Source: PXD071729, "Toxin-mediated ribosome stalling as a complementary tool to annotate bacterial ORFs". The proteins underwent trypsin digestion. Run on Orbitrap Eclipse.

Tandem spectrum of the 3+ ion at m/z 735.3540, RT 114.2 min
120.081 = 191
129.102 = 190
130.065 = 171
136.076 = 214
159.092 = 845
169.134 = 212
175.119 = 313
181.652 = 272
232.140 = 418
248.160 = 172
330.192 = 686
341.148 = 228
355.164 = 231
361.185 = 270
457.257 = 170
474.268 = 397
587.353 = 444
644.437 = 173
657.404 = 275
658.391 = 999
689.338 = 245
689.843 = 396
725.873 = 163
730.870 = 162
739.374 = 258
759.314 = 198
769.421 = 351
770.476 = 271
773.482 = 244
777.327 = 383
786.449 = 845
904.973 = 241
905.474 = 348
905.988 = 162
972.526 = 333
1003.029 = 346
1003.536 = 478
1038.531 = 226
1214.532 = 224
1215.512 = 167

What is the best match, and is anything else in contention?
  FPGEMNTPEQTWQALLEGR (confident)

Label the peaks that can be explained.
175.119 → y1
232.140 → y2
361.185 → y3
474.268 → y4
587.353 → y5
658.391 → y6
786.449 → y7
972.526 → y8
777.327 → b7
769.421 → y7-NH3
759.314 → b7-H2O
1214.532 → b11-H2O
1215.512 → b11-NH3
355.164 → int(PEQ)
120.081 → imm F
159.092 → imm W

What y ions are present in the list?
y1, y2, y3, y4, y5, y6, y7 and y8.